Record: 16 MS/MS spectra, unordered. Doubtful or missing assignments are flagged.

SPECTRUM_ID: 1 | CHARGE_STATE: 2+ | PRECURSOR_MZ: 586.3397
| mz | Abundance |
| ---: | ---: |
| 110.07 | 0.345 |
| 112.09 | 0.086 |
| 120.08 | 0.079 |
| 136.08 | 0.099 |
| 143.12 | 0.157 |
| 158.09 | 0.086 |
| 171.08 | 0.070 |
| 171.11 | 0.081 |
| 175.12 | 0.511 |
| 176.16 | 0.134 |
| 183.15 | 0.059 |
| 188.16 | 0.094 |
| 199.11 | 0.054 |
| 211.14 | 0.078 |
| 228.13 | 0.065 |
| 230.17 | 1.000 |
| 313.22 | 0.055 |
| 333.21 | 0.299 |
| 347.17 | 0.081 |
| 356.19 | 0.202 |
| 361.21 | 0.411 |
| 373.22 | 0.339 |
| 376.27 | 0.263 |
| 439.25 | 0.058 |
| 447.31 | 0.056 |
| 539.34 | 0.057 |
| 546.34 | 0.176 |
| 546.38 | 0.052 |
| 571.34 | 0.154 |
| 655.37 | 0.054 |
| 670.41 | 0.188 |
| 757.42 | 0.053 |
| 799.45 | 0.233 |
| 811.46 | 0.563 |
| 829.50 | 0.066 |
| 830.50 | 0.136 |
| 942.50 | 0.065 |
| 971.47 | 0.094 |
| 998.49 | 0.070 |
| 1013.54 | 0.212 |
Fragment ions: 175.12 [y1 +R], 373.22 [y3 +PT], 811.46 [y7], 361.21 [b1 +(tmt)-M], 571.34 [b3 +PL], 670.41 [b4 +V], 799.45 [b5 +E], 158.09 [y1-NH3], 356.19 [y3-NH3], 333.21 [a1], 171.11 [internal-PT-CO], 183.15 [internal-PL-CO], 199.11 [internal-PT], 211.14 [internal-PL], 439.25 [internal-PLVE], 112.09 [immonium R-NH3], 230.17 [intact tag]
Proposed peptide: (tmt)-MPLVEPTR, moderate
Measured neutral mass: 1170.665 Da

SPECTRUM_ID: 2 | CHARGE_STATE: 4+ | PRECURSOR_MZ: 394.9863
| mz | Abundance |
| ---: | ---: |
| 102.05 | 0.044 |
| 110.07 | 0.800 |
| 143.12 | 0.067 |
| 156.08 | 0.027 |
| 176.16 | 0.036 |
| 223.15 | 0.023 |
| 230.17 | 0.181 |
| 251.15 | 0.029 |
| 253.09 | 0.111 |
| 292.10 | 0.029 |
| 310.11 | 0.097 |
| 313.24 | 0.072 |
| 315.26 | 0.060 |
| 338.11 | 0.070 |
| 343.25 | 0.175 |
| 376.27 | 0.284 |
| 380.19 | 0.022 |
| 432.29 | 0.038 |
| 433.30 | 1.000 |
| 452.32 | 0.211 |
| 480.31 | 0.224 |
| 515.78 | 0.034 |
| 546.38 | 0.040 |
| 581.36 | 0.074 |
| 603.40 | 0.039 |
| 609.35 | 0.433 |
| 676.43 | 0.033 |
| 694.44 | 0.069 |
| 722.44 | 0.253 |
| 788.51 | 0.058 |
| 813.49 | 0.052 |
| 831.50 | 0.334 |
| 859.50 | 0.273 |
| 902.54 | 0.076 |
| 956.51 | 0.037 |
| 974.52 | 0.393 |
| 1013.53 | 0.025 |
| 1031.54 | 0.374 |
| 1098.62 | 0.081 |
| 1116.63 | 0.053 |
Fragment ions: 376.27 [y1 +K(tmt)], 433.30 [y2 +G], 546.38 [y3 +I], 603.40 [y4 +G], 343.25 [b1 +(tmt)-L], 480.31 [b2 +H], 609.35 [b3 +E], 722.44 [b4 +I], 859.50 [b5 +H], 974.52 [b6 +D], 1031.54 [b7 +G], 956.51 [b6-H2O], 1013.53 [b7-H2O], 315.26 [a1], 452.32 [a2], 581.36 [a3], 694.44 [a4], 831.50 [a5], 223.15 [internal-IH-CO], 251.15 [internal-IH], 253.09 [internal-HD], 310.11 [internal-HDG], 380.19 [internal-HEI], 102.05 [immonium E], 110.07 [immonium H], 230.17 [intact tag]
Proposed peptide: (tmt)-LHEIHDGIGK(tmt), very high
Measured neutral mass: 1575.916 Da

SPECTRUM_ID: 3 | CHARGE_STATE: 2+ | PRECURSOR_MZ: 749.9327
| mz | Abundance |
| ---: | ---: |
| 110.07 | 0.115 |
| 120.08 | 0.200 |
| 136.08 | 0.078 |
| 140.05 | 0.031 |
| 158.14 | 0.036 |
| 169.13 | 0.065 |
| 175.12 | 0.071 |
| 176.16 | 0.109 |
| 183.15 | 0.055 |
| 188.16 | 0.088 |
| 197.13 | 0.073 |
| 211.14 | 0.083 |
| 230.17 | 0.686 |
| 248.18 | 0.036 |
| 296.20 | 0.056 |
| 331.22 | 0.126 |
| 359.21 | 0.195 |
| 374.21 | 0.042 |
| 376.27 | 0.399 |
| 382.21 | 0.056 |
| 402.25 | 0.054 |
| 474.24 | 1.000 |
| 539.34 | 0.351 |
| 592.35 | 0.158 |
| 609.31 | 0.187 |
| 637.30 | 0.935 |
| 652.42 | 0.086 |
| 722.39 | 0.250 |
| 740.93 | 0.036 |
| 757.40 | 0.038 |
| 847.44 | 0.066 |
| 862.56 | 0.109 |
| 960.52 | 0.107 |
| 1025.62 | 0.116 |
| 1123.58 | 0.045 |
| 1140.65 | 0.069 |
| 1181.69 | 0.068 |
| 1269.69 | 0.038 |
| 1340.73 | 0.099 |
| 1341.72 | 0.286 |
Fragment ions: 376.27 [y1 +K(tmt)], 539.34 [y2 +Y], 652.42 [y3 +L], 862.56 [y5 +IP], 1025.62 [y6 +Y], 1140.65 [y7 +D], 359.21 [b1 +(tmt)-E], 474.24 [b2 +D], 637.30 [b3 +Y], 847.44 [b5 +IP], 960.52 [b6 +L], 1123.58 [b7 +Y], 331.22 [a1], 609.31 [a3], 740.93 [precursor-H2O^2], 183.15 [internal-IP-CO], 211.14 [internal-IP], 374.21 [internal-YIP], 136.08 [immonium Y], 230.17 [intact tag]
Proposed peptide: (tmt)-EDYIPLYK(tmt), high
Protein: Flavin-containing monooxygenase (NEMVEDRAFT_v1g185021, A7S2Z9)
Measured neutral mass: 1497.851 Da

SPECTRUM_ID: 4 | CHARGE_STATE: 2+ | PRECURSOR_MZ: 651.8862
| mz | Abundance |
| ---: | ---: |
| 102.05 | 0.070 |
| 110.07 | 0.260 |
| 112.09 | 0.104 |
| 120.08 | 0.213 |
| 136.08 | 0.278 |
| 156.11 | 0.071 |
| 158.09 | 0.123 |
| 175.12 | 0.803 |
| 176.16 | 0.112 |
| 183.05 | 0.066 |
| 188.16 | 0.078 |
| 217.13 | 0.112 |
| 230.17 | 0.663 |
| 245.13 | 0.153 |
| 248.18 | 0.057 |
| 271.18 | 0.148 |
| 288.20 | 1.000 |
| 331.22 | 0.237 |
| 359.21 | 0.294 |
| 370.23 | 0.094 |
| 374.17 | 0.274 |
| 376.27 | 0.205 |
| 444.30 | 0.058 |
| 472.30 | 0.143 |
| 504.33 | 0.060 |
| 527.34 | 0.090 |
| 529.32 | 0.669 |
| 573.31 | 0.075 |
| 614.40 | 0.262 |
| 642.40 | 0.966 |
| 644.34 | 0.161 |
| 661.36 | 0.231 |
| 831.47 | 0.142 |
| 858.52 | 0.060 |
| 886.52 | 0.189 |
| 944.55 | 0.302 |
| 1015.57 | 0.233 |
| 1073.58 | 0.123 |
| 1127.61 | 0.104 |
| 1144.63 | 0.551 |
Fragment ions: 175.12 [y1 +R], 288.20 [y2 +I], 661.36 [y5 +PFE], 831.47 [y7 +GI], 944.55 [y8 +L], 359.21 [b1 +(tmt)-E], 472.30 [b2 +L], 529.32 [b3 +G], 642.40 [b4 +I], 886.52 [b6 +PF], 1015.57 [b7 +E], 158.09 [y1-NH3], 271.18 [y2-NH3], 644.34 [y5-NH3], 331.22 [a1], 444.30 [a2], 614.40 [a4], 858.52 [a6], 217.13 [internal-PF-CO], 245.13 [internal-PF], 374.17 [internal-PFE], 102.05 [immonium E], 112.09 [immonium R-NH3], 120.08 [immonium F], 230.17 [intact tag]
Proposed peptide: (tmt)-ELGIPFEIR, high
Protein: Death domain-containing protein (NEMVEDRAFT_v1g247717, A7SVX9)
Measured neutral mass: 1301.758 Da

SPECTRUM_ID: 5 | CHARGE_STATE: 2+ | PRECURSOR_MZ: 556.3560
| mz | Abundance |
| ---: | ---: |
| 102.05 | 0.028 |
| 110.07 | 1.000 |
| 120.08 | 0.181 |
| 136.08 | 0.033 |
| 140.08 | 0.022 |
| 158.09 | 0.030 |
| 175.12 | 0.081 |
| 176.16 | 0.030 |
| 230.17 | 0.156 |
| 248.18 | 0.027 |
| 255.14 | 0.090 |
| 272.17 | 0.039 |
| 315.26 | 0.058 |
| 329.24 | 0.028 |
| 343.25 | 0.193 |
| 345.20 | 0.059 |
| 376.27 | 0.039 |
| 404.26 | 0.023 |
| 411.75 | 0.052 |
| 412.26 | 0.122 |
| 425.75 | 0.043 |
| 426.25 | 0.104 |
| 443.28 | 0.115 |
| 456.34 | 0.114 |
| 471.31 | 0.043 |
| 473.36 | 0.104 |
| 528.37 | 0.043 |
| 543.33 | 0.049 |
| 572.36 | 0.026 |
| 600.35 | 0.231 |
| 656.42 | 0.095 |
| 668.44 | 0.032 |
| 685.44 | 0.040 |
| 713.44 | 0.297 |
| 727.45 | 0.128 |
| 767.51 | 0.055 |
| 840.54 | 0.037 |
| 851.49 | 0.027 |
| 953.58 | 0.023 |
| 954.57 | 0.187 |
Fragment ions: 175.12 [y1 +R], 272.17 [y2 +P], 668.44 [y6], 767.51 [y7 +V], 345.20 [b1 +(tmt)-D], 543.33 [b3 +VV], 656.42 [b4 +L], 727.45 [b5 +A], 840.54 [b6 +L], 158.09 [y1-NH3], 255.14 [y2-NH3], 426.25 [b2-H2O], 230.17 [intact tag]
Proposed peptide: (tmt)-DVVLALPR, high
Protein: Guanylate-binding protein N-terminal domain-containing protein (NEMVEDRAFT_v1g239807, A7RPL9)
Measured neutral mass: 1110.697 Da

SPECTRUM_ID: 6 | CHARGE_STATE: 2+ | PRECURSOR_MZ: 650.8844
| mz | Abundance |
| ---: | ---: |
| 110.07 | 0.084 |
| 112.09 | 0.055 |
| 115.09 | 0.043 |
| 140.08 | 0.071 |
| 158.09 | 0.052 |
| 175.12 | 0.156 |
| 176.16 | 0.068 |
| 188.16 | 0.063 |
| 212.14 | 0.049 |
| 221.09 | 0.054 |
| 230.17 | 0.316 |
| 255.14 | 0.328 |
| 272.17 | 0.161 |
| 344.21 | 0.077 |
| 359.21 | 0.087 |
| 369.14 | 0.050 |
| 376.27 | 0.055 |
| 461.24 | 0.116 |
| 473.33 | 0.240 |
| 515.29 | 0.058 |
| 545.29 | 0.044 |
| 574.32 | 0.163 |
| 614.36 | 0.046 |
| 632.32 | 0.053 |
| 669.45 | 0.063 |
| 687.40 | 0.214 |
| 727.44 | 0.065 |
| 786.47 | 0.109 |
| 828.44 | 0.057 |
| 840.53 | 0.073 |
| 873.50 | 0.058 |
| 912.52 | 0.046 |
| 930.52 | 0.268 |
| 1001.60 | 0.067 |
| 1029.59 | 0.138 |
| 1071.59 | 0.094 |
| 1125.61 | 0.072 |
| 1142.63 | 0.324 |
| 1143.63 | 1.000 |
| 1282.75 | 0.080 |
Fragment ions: 376.27 [y1 +K(tmt)], 473.33 [y2 +P], 669.45 [y4 +PV], 359.21 [b1 +(tmt)-E], 545.29 [b2 +W], 632.32 [b3 +S], 828.44 [b5 +PV], 230.17 [intact tag]
Proposed peptide: (tmt)-EWSPVPK(tmt), high
Protein: Uncharacterized protein (NEMVEDRAFT_v1g242212, A7S1K1)
Measured neutral mass: 1299.754 Da

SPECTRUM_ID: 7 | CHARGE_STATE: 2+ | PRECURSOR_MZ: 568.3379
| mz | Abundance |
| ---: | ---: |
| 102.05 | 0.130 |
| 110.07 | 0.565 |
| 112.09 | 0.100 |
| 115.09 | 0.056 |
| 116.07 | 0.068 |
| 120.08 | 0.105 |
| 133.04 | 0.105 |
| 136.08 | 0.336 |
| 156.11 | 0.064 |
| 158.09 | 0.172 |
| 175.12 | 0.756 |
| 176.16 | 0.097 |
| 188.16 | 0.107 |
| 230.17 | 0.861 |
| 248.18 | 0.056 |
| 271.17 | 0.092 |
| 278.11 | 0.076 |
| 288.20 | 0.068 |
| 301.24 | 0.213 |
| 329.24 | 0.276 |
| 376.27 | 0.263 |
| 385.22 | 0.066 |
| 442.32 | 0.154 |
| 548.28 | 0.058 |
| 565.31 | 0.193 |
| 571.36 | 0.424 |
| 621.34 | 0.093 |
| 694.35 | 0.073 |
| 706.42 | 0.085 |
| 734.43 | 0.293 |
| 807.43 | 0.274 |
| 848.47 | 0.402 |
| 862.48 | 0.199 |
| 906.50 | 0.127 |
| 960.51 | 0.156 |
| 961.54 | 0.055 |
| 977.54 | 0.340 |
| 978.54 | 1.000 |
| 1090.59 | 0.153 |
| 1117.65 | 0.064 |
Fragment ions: 175.12 [y1 +R], 288.20 [y2 +L], 565.31 [y4 +YN], 694.35 [y5 +E], 807.43 [y6 +L], 329.24 [b1 +(tmt)-V], 442.32 [b2 +L], 571.36 [b3 +E], 734.43 [b4 +Y], 848.47 [b5 +N], 961.54 [b6 +L], 158.09 [y1-NH3], 271.17 [y2-NH3], 385.22 [y3-NH3], 548.28 [y4-NH3], 301.24 [a1], 278.11 [internal-YN], 102.05 [immonium E], 112.09 [immonium R-NH3], 136.08 [immonium Y], 230.17 [intact tag]
Proposed peptide: (tmt)-VLEYNLR, high
Protein: Nardilysin (NEMVEDRAFT_v1g194611, A7SXQ6)
Measured neutral mass: 1134.661 Da

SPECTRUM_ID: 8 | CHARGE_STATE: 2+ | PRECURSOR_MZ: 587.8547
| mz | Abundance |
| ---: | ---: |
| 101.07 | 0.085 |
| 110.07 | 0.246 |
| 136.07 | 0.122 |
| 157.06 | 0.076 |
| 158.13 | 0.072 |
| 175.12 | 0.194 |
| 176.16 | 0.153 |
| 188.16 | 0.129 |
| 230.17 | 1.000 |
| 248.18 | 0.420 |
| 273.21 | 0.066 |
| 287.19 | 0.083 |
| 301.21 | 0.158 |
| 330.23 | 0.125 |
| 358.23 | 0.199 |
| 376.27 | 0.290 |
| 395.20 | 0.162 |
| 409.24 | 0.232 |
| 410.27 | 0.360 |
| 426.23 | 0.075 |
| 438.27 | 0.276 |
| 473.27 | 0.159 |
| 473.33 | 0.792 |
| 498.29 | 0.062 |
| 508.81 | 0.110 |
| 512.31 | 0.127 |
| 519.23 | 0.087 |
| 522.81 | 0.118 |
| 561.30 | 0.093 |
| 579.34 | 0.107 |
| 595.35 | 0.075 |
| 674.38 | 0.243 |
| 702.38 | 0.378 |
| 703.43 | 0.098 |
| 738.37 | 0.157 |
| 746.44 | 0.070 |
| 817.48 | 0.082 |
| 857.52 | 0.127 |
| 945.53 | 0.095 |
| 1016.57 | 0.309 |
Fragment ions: 376.27 [y1 +K(tmt)], 473.33 [y2 +P], 746.44 [y4 +C(cam)I], 817.48 [y5 +A], 409.24 [y5^2], 287.19 [b1 +(tmt)-G], 358.23 [b2 +A], 702.38 [b5 +AC(cam)I], 330.23 [a2], 674.38 [a5], 579.34 [precursor-NH3^2], 230.17 [intact tag]
Proposed peptide: (tmt)-GAAC(cam)IPK(tmt), low
Measured neutral mass: 1173.695 Da

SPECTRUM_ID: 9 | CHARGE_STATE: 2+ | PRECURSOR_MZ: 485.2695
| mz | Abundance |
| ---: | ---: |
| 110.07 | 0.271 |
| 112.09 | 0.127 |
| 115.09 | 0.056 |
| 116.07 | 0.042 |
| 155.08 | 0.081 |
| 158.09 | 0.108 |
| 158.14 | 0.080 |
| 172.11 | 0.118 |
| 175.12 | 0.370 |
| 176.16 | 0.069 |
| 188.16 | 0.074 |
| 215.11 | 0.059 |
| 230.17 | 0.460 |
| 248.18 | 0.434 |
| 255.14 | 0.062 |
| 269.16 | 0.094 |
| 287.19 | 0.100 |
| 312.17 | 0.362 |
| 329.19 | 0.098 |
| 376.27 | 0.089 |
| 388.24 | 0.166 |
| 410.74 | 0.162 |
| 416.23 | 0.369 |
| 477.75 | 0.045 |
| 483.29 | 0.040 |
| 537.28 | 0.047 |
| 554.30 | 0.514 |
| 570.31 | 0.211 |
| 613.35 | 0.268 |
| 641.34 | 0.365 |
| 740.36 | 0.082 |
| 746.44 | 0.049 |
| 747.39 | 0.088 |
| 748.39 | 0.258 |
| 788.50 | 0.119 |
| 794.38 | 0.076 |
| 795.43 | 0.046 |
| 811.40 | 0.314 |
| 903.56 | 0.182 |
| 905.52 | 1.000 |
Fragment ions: 175.12 [y1 +R], 329.19 [y3 +PG], 554.30 [y6 +PGA], 287.19 [b1 +(tmt)-G], 416.23 [b2 +E], 570.31 [b4 +PG], 641.34 [b5 +A], 158.09 [y1-NH3], 215.11 [y2-NH3], 312.17 [y3-NH3], 537.28 [y6-NH3], 388.24 [a2], 613.35 [a5], 112.09 [immonium R-NH3], 230.17 [intact tag]
Proposed peptide: (tmt)-GEPGAPGR, moderate
Measured neutral mass: 968.524 Da

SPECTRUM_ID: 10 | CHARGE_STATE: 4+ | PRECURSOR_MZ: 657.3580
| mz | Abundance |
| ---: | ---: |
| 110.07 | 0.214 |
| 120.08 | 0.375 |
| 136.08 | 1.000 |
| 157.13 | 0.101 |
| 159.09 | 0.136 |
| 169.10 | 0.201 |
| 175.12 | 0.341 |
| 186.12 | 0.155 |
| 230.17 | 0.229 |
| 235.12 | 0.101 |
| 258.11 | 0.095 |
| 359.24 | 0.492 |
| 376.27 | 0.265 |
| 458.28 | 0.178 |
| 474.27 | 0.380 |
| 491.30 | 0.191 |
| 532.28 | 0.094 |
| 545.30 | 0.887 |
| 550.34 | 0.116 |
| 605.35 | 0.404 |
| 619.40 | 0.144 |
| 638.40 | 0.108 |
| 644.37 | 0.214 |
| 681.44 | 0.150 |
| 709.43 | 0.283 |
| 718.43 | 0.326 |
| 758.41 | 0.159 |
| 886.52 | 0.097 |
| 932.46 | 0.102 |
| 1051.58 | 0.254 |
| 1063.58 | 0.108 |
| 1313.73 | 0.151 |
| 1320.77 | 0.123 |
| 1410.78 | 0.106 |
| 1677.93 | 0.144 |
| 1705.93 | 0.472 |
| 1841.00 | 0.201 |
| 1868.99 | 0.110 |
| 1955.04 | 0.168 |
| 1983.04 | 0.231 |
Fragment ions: no assignments
Proposed peptide: no confident match
Measured neutral mass: 2625.403 Da

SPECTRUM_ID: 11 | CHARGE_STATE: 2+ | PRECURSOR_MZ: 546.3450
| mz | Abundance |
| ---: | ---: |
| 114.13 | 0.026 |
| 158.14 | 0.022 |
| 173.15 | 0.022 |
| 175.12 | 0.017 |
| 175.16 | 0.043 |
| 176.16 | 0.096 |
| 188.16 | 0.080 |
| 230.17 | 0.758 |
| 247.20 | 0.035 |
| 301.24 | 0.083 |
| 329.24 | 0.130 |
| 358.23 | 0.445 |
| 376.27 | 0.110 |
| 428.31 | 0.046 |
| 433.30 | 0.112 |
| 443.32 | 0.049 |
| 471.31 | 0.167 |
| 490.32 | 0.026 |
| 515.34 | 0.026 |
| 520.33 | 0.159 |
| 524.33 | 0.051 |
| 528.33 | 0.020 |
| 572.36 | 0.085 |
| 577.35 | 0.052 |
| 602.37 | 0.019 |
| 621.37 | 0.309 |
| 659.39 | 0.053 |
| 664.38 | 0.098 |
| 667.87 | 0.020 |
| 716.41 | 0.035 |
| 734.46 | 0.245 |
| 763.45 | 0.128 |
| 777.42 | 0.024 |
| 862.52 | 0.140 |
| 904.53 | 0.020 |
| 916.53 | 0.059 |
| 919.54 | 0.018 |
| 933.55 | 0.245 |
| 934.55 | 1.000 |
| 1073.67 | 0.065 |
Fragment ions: 376.27 [y1 +K(tmt)], 433.30 [y2 +G], 490.32 [y3 +G], 577.35 [y4 +S], 664.38 [y5 +S], 763.45 [y6 +V], 329.24 [b1 +(tmt)-V], 428.31 [b2 +V], 515.34 [b3 +S], 602.37 [b4 +S], 659.39 [b5 +G], 716.41 [b6 +G], 301.24 [a1], 230.17 [intact tag]
Proposed peptide: (tmt)-VVSSGGK(tmt), high
Measured neutral mass: 1090.675 Da

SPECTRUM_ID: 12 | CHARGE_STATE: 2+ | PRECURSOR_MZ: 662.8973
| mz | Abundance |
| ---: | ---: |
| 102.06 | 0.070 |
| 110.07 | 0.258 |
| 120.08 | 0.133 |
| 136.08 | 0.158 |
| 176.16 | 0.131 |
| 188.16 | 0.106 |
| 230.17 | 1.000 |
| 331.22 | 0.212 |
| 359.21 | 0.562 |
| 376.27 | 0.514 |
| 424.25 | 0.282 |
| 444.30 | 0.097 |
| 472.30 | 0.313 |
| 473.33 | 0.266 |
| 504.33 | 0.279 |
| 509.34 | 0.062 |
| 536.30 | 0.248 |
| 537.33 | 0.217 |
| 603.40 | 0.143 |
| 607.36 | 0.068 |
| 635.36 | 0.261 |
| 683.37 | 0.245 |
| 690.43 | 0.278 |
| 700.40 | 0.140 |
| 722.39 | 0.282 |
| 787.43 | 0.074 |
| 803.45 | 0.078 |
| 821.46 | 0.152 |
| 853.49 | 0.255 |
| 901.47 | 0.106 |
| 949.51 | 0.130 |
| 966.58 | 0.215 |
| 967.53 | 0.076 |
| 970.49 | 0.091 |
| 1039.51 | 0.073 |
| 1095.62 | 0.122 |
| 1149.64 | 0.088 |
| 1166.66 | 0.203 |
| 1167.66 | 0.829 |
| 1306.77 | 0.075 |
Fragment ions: 376.27 [y1 +K(tmt)], 504.33 [y2 +Q], 603.40 [y3 +V], 690.43 [y4 +S], 853.49 [y5 +Y], 966.58 [y6 +L], 359.21 [b1 +(tmt)-E], 472.30 [b2 +L], 635.36 [b3 +Y], 722.39 [b4 +S], 821.46 [b5 +V], 949.51 [b6 +Q], 803.45 [b5-H2O], 331.22 [a1], 444.30 [a2], 607.36 [a3], 102.06 [immonium E], 136.08 [immonium Y], 230.17 [intact tag]
Proposed peptide: (tmt)-ELYSVQK(tmt), high
Protein: GOLD domain-containing protein (NEMVEDRAFT_v1g165644, A7S2I7)
Measured neutral mass: 1323.780 Da

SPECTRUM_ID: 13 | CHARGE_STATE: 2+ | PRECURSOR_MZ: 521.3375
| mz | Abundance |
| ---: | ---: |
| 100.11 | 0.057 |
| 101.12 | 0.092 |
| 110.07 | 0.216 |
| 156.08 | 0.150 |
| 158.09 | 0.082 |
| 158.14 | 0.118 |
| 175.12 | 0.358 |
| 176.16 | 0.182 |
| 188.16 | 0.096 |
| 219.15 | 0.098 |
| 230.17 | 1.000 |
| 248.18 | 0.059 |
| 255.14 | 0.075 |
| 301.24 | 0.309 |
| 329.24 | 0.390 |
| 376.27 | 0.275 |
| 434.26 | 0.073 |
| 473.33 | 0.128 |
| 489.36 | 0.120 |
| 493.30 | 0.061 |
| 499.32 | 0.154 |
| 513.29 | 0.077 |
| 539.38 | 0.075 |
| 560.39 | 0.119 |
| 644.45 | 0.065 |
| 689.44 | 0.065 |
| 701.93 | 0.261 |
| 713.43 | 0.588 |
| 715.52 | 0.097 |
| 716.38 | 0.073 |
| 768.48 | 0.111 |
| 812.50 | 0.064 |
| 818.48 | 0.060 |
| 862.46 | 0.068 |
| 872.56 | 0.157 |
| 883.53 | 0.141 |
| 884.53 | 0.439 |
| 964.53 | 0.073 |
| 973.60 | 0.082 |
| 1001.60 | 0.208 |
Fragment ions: 175.12 [y1 +R], 713.43 [y6], 329.24 [b1 +(tmt)-V], 539.38 [b3 +PL], 768.48 [b5 +QT], 158.09 [y1-NH3], 301.24 [a1], 230.17 [intact tag]
Proposed peptide: (tmt)-VPLQTVR, very low; else (tmt)-VVLQTPR, very low
Different peptides fit this precursor.
Measured neutral mass: 1040.660 Da

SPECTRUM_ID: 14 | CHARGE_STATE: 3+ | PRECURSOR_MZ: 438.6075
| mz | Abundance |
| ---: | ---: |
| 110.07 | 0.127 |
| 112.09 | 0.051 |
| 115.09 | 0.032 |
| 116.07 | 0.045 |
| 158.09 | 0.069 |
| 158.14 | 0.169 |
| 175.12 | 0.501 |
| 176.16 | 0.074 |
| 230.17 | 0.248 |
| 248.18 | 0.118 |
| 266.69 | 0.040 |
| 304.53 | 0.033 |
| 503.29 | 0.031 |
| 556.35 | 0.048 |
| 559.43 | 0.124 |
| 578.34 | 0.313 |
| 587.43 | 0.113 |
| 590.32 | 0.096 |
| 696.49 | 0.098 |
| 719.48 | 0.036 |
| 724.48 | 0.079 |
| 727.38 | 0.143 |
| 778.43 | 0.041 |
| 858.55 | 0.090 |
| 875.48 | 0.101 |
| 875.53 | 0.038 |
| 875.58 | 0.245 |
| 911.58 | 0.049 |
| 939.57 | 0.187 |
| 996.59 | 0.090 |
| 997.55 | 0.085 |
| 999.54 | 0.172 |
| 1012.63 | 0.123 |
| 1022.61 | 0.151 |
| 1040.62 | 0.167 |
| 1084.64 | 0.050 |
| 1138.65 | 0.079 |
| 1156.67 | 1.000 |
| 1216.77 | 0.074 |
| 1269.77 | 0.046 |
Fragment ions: 175.12 [y1 +R], 590.32 [y5], 727.38 [y6 +H], 587.43 [b1 +(tmt)-K(tmt)], 724.48 [b2 +H], 939.57 [b4 +TN], 1040.62 [b5 +T], 158.09 [y1-NH3], 1022.61 [b5-H2O], 559.43 [a1], 696.49 [a2], 911.58 [a4], 1012.63 [a5], 110.07 [immonium H], 112.09 [immonium R-NH3], 230.17 [intact tag]
Proposed peptide: (tmt)-K(tmt)HTNTVR, high
Protein: Sfi1 spindle body domain-containing protein (NEMVEDRAFT_v1g242774, A7S4C9)
Measured neutral mass: 1312.801 Da

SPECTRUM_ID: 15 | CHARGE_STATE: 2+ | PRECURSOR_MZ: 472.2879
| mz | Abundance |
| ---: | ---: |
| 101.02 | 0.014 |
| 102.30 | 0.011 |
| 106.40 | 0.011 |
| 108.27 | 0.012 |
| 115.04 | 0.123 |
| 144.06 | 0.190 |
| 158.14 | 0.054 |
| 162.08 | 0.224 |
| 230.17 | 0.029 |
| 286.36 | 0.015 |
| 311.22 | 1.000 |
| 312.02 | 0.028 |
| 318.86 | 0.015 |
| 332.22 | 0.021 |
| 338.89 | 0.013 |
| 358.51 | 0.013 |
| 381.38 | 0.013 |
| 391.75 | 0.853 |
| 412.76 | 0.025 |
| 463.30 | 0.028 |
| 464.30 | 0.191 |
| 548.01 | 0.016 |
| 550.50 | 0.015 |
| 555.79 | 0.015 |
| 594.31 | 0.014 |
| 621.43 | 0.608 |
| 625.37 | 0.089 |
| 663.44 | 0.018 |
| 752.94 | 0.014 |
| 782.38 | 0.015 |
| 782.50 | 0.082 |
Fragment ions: no assignments
Proposed peptide: unassigned
Measured neutral mass: 942.561 Da

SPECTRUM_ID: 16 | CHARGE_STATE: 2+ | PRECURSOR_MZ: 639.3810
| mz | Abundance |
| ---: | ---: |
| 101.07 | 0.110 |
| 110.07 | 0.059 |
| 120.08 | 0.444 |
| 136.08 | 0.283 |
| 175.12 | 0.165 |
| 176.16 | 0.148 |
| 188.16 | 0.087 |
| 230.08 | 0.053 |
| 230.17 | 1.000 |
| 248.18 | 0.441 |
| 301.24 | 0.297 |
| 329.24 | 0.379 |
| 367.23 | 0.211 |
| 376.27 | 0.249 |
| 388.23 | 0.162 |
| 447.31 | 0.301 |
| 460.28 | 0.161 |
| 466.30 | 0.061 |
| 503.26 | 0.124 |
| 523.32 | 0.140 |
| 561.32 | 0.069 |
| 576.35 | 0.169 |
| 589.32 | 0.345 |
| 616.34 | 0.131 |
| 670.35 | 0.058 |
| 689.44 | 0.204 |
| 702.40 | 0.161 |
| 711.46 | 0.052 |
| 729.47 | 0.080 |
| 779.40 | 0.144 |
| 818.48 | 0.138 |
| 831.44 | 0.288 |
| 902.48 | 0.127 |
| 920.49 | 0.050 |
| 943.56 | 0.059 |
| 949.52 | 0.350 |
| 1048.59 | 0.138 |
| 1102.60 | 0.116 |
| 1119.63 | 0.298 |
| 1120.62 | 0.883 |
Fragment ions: 376.27 [y1 +K(tmt)], 447.31 [y2 +A], 576.35 [y3 +E], 689.44 [y4 +L], 589.32 [b3 +(tmt)-IMD], 702.40 [b4 +L], 831.44 [b5 +E], 902.48 [b6 +A], 561.32 [a3], 230.17 [intact tag]
Proposed peptide: (tmt)-IMDLEAK(tmt), low
Measured neutral mass: 1276.747 Da

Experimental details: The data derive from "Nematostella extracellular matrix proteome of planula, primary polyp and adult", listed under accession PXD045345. Sample: Nematostella vectensis. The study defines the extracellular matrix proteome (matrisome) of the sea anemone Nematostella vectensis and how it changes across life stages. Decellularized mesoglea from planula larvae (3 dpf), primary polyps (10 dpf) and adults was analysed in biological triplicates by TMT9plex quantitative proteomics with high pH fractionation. Mesoglea decellularized with N-lauryl-sarcosinate and water washes; proteins solubilized in 1 M DTT at 90 °C, TCA precipitated, SP3 trypsin digestion, TMT10plex labelling pooled as TMT9plex, offline high pH RP fractionation, LC-MS/MS on Q Exactive. Proteins were proteolysed with trypsin. The experiment used Q Exactive as its mass spectrometer.